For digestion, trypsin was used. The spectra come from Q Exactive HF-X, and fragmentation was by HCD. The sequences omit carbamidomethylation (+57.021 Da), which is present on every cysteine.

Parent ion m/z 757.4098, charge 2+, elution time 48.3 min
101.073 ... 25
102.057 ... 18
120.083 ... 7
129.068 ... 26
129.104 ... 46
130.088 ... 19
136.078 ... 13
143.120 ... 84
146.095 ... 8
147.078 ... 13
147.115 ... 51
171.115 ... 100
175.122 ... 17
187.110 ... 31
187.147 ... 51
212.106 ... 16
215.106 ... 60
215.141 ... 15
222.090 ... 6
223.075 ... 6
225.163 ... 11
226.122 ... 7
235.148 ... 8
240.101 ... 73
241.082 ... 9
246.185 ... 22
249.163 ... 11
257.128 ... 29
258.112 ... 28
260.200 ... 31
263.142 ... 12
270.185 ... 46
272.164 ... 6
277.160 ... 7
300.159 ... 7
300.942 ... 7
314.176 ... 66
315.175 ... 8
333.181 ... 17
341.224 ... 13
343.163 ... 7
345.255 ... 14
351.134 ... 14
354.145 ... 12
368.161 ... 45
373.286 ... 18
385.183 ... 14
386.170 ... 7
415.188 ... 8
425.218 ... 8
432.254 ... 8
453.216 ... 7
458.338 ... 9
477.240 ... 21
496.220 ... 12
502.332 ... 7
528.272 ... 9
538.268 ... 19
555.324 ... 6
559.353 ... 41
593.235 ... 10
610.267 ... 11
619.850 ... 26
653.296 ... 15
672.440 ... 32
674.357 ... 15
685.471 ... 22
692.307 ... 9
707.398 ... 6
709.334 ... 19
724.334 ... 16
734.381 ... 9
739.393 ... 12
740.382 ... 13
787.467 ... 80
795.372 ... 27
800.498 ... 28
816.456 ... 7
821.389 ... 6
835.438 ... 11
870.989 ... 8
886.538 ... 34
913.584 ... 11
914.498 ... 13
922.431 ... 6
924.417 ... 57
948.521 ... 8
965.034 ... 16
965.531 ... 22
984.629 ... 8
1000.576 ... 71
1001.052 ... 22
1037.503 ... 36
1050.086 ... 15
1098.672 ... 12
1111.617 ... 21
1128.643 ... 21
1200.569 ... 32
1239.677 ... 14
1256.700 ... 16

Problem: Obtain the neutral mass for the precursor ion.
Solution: 1512.805 Da, obtained as 2 × (m/z − 1.00728).

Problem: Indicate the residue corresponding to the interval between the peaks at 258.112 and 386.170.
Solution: Spacing 128.058 -> glutamine (Q), residue mass 128.059.

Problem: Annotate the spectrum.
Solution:
| m/z | ion |
|---|---|
| 147.115 | y1 |
| 260.200 | y2 |
| 373.286 | y3 |
| 502.332 | y4 |
| 559.353 | y5 |
| 672.440 | y6 |
| 787.467 | y7 |
| 886.538 | y8 |
| 1000.576 | y9 |
| 1128.643 | y10 |
| 1256.700 | y11 |
| 258.112 | b2 |
| 386.170 | b3 |
| 129.104 | y1-H2O |
| 130.088 | y1-NH3 |
| 1111.617 | y10-NH3 |
| 1239.677 | y11-NH3 |
| 619.850 | y11-H2O^2 |
| 240.101 | b2-H2O |
| 241.082 | b2-NH3 |
| 368.161 | b3-H2O |
| 496.220 | b4-H2O |
| 610.267 | b5-H2O |
| 709.334 | b6-H2O |
| 102.057 | a1 |
| 300.159 | int LGE |
| 415.188 | int DLGE |
| 101.073 | imm(Q) |

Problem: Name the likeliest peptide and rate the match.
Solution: EQQQNVDLGEIIK
Certainty: very strong, 99%
Not ruled out: -
Looks chimeric with: AVVATSAEEANKNAIDGGILVVK [z=3] - b2 171.115, y2 246.185, b3 270.185, b4 341.224, y3 345.255, y4 458.338, y7 685.471, y8 800.498, y9 913.584, y10 984.629, y11 1098.672